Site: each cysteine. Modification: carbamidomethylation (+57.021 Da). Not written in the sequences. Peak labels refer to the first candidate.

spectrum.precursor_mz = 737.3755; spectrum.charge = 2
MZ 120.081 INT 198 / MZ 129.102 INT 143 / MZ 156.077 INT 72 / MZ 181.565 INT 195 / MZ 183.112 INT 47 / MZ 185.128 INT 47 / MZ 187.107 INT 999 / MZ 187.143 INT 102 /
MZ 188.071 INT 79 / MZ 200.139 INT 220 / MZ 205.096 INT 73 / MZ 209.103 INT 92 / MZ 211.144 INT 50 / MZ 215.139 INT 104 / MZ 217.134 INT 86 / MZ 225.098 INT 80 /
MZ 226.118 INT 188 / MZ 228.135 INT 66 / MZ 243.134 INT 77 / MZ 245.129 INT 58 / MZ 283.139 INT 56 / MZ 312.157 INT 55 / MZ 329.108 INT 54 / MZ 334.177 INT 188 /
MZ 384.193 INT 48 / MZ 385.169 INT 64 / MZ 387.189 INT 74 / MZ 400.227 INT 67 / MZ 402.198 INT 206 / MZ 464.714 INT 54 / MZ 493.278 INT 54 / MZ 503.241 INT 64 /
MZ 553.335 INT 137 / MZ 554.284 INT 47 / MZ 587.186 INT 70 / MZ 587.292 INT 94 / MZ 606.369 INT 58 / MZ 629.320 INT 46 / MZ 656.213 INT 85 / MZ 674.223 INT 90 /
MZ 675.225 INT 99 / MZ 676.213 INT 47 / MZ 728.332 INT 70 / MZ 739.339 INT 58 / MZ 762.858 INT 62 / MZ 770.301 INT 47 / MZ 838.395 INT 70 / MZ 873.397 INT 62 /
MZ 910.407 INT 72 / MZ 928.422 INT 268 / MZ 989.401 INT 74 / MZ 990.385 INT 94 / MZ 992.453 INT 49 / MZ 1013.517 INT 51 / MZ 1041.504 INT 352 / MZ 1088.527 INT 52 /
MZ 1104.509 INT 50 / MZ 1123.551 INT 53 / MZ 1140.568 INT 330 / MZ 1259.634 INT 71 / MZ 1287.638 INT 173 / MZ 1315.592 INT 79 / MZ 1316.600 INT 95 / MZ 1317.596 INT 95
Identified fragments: 187.107 y2+; 334.177 y3+; 200.139 b2+; 587.292 b5+; 928.422 b8+; 464.714 b8++; 1041.504 b9+; 1140.568 b10+; 1287.638 b11+; 183.112 b2-NH3+; 910.407 b8-H2O+; 1123.551 b10-NH3+; 185.128 int(AI); 217.134 int(FP-CO); 228.135 int(IN); 245.129 int(FP); 554.284 int(PEDIV); 120.081 immonium F
Peptide: KAINCPEDIVFPA [firm, 99%]
Mods: only the fixed ones
Chemical formula: C66H104N16O20S
Monoisotopic mass: 1472.7334 Da
Precursor mass error: +2.1 ppm
Matched intensity: 48%
Cleavages seen: 6 of 12
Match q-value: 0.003
Source protein: Phospholipase A-2-activating protein (PLAA, Q9Y263)
Residues: 601-613
Observed mass: 1472.736 Da
Peptide ends: one end was not made by the enzyme
Residues the ladder does not order: K1-A2, I3-C5, P6-D8, P12-A13

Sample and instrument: The sample analysed here came from Homo sapiens. enzyme=chymotrypsin. The instrument in this experiment was Orbitrap Eclipse; ions were fragmented by HCD.